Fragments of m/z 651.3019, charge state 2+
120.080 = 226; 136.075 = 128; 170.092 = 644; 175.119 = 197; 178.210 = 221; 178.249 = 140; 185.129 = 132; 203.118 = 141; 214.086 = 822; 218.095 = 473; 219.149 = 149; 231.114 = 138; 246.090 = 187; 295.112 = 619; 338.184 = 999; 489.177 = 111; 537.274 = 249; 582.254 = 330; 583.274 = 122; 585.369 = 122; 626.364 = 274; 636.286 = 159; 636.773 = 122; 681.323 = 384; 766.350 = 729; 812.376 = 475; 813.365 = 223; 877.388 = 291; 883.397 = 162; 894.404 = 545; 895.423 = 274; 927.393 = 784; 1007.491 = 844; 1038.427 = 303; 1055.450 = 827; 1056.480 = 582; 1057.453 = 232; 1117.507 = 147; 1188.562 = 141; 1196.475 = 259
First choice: FM[Oxidation]IQGGDFTNR
ID confidence: 99%
Alternative assignments: none found
Mods: oxidation on M2
Chemical formula: C56H84N16O18S
Precursor error: +1.7 ppm
Intensity explained: 28%
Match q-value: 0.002
Precursor neutral mass: 1300.589 Da
Peptide ends: one end was not made by the enzyme
Residues the ladder does not order: F1-M2, G5-D7, F8-N10
Fragment matches:
| m/z | ion |
|---|---|
| 175.119 | y(1) +R |
| 537.274 | y(4) +FTN |
| 766.350 | y(7) +GGD |
| 894.404 | y(8) +Q |
| 1007.491 | y(9) +I |
| 295.112 | b(2) +FM[Oxidation] |
| 877.388 | y(8)-NH3 |
| 231.114 | b(2)-CH4SO |
| 120.080 | immonium F |

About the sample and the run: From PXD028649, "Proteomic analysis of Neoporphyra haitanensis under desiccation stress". Taxon: Pyropia haitanensis. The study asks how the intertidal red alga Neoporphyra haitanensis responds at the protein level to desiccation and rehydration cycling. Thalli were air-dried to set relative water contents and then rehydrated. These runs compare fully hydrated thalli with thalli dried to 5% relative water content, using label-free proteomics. Conditions of this sample: material: thalli; treatment: desiccation to 5% relative water content. For digestion, trypsin was used. MS2 spectra: HCD, acquired on Orbitrap Fusion Lumos.